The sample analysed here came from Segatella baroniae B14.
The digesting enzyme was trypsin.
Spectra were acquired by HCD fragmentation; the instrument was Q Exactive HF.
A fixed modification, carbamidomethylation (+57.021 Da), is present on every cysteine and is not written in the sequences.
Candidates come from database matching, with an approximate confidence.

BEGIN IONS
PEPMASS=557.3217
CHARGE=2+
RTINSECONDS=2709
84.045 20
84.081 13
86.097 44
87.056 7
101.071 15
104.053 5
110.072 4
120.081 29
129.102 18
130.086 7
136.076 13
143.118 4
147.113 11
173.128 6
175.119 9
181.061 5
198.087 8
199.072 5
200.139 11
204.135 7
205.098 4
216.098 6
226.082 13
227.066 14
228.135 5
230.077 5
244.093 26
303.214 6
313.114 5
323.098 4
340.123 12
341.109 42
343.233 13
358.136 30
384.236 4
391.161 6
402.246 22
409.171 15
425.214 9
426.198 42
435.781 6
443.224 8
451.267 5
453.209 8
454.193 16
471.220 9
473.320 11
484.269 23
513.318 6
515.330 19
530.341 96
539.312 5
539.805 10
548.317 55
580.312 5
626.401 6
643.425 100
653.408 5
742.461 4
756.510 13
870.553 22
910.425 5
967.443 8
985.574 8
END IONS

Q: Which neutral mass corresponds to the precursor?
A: (m/z − 1.00728) × 2 = 1112.629 Da.

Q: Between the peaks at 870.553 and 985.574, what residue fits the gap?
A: A gap of 115.021 fits aspartate (D), residue mass 115.027.

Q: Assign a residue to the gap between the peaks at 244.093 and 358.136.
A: Subtraction gives 114.043, which matches the residue mass of asparagine (N) (114.043).

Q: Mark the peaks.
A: 147.113 is y1; 303.214 is y2; 473.320 is y4; 530.341 is y5; 643.425 is y6; 756.510 is y7; 870.553 is y8; 435.781 is y8++; 985.574 is y9; 244.093 is b2; 358.136 is b3; 471.220 is b4; 484.269 is b9++; 129.102 is y1-H2O; 130.086 is y1-NH3; 513.318 is y5-NH3; 626.401 is y6-NH3; 226.082 is b2-H2O; 227.066 is b2-NH3; 340.123 is b3-H2O; 341.109 is b3-NH3; 453.209 is b4-H2O; 454.193 is b4-NH3; 101.071 is a1; 216.098 is a2; 443.224 is a4; 548.317 is precursor-H2O++; 200.139 is int. NI-CO; 228.135 is int. NI; 230.077 is int. DN; 384.236 is int. GGIR; 84.045 is Imm-Q-NH3; 84.081 is Imm-K-NH3; 86.097 is Imm-L/I; 87.056 is Imm-N

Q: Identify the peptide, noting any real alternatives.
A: QDNILGGIRK, probability 99%
Probably co-isolated: FGSNEEYIR (2+), giving 175.119 is y1; 205.098 is b2; 451.267 is y3; 580.312 is y4; 910.425 is y7; 967.443 is y8